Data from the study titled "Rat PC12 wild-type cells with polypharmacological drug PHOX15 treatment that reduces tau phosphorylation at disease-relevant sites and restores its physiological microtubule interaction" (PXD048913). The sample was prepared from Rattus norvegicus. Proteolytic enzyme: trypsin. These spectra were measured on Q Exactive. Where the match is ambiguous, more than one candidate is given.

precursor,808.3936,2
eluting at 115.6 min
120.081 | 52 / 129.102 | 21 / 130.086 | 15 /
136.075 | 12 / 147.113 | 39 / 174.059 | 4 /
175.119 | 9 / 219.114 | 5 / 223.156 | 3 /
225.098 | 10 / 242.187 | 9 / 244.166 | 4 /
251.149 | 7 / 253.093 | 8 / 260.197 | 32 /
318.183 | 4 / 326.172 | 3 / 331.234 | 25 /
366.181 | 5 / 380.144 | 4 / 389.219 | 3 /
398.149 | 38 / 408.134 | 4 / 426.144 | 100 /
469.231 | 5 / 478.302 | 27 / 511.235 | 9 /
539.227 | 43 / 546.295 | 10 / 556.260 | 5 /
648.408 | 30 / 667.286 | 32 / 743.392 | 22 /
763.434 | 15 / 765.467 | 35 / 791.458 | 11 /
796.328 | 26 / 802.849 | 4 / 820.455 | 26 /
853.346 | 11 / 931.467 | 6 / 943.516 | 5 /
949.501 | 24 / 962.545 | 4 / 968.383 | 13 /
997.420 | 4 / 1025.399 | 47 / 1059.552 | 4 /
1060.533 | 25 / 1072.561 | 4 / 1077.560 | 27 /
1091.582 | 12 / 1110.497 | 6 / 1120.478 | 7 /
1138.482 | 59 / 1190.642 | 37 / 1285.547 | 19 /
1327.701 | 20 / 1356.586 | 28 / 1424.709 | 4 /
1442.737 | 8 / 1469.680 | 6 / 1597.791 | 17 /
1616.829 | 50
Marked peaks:
y1 +K: 147.113
y2 +L: 260.197
y3 +A: 331.234
y4 +F: 478.302
y6 +GI: 648.408
b8: 968.383
b9 +G: 1025.399
b10 +I: 1138.482
b11 +F: 1285.547
b12 +A: 1356.586
b13 +L: 1469.680
y1-18: 129.102
y1-17: 130.086
y2-18: 242.187
y10-17: 1059.552
y13-17: 1424.709
b10-18: 1120.478
a10: 1110.497
int. GIF: 318.183
int. GIFA: 389.219
imm(F): 120.081
Peptide: (+43.01)-MDHLQEGNGIFALK
Probability correct: 0.30